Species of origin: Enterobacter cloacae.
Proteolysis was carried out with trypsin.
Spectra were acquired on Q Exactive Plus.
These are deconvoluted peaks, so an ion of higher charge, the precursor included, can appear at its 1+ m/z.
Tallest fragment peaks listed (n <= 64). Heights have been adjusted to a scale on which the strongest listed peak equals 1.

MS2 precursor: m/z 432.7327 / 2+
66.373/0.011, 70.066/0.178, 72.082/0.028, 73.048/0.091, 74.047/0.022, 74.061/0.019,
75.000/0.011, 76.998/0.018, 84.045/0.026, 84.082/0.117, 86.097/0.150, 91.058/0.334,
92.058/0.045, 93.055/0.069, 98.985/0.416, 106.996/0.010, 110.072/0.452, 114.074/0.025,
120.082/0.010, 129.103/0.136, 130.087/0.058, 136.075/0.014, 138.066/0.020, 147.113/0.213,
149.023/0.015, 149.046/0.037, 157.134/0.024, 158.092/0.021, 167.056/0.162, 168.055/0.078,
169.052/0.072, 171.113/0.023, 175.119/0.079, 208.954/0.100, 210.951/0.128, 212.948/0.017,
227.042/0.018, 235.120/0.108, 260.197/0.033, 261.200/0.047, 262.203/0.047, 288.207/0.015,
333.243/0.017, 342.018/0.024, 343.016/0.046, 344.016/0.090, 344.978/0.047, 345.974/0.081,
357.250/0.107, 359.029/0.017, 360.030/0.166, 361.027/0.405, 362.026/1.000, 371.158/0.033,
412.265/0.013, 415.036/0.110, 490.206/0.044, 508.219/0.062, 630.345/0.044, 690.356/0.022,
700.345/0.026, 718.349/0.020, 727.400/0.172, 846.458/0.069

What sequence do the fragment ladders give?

Precursor (2+) at m/z 432.7327: neutral mass 863.451 Da.

y series read C-terminus first; origin at water plus a proton (19.018):
y1 147.113: +128.095 = K
y2 260.197: +113.084 = L/I
y3 357.250: +97.053 = P
y? 630.345: +273.095 = a mass that would fit C(+57.02) + L/I, or S + W
y? 727.400: +97.055 = P
Gap from the last y ion to MH+: 137.06 = H

We read the b series from the N-terminus, starting from a proton (1.007):
b2 235.120: +234.113 = a mass that would fit A + Y, or F + S, or H + P
b? 508.219: +273.099 = a mass that would fit C(+57.02) + L/I, or S + W
b? 718.349: +210.130 = a mass that would fit L/I + P
Last b ion to whole peptide (MH+, less water): 128.10 = K

Combined: HP[273.099]PLK. These steps give only the mass of each gap. L stands for leucine or isoleucine, which have the same mass.

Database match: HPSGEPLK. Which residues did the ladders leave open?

273.099 Da is SGE, whose residues add up to 273.096.
Total: 863.450 Da calculated, 863.451 Da from the precursor.

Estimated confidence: 98%
Marked peaks:
147.113	y1
260.197	y2
357.250	y3
630.345	y6
727.400	y7
235.120	b2
508.219	b5
718.349	b7
129.103	y1-18
130.087	y1-17
490.206	b5-18
700.345	b7-18
690.356	a7
371.158	internal PSGE
70.066	P immonium
84.045	E-18 immonium
84.082	K-17 immonium
86.097	L/I immonium
110.072	H immonium